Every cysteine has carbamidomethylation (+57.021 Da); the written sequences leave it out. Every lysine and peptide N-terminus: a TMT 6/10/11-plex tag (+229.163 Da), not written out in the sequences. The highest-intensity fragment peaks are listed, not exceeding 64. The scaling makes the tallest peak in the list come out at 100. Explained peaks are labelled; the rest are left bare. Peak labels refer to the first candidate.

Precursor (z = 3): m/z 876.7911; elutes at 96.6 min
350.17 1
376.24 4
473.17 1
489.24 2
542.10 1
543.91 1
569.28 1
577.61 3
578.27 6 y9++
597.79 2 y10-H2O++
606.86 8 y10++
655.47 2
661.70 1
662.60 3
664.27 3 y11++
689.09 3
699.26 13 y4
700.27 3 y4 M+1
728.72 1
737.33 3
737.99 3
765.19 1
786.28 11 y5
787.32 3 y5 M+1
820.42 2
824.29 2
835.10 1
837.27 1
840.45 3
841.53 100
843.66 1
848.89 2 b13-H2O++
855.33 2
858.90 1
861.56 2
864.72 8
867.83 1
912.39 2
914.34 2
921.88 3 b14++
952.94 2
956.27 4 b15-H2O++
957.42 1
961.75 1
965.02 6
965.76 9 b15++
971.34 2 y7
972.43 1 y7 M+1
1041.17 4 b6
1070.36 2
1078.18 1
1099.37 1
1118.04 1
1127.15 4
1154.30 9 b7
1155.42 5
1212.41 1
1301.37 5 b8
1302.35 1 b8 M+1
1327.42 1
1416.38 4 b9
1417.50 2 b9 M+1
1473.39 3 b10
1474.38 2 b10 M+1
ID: QYDEFEIFDGPSGQSPLLK [high]
PTMs: only the fixed ones; Molecular formula: C115[13C]8H184N24[15N]2O37; Explained intensity: 35%; Bond coverage: 8 of 18; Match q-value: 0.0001; From protein: CUB and Sushi multiple domains 2 (Csmd2, V9GX34); Protein's organism: Mus musculus; Neutral mass: 2627.351 Da; Residues whose order the peaks leave open: Q1-E6, P11-S12, G13-Q14, P16-K19

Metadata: The sample material stems from Mus musculus. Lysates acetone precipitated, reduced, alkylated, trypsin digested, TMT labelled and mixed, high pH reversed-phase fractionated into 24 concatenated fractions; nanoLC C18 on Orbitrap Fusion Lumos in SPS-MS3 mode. The digestion used trypsin. Fragmentation used: CID. Fragment m/z values are accurate only to about 0.5.